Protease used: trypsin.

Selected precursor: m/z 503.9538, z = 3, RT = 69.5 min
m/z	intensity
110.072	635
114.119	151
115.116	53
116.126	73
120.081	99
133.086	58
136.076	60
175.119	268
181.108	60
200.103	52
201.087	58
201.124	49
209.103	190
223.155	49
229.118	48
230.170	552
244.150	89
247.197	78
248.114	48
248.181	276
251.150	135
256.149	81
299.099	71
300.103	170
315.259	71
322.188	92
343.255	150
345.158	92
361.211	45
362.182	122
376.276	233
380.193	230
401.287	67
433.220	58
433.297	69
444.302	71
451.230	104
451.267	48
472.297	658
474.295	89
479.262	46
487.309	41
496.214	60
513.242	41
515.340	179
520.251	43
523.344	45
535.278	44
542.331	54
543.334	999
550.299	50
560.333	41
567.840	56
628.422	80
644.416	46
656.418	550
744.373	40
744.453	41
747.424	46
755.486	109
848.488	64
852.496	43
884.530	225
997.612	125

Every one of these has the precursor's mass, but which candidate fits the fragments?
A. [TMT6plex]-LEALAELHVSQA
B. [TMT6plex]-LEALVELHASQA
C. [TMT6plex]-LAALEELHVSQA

Option B: [TMT6plex]-LEALVELHASQA.

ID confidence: 99%
Annotation: immonium H = 110.072, HA-CO internal = 181.108, y2-H2O = 200.103, y2-NH3 = 201.087, VE-CO internal = 201.124, HA internal = 209.103, LH-CO internal = 223.155, VE internal = 229.118, whole tag = 230.170, LH internal = 251.150, a1 = 315.259, LHA internal = 322.188, b1 = 343.255, ELH-H2O internal = 362.182, ELH internal = 380.193, a2 = 444.302, ELHA internal = 451.230, b2 = 472.297, VELH internal = 479.262, y5-NH3 = 496.214, y5 = 513.242, a3 = 515.340, b3 = 543.334, b8++ = 567.840, a4 = 628.422, b4 = 656.418, b5 = 755.486, b6 = 884.530, b7 = 997.612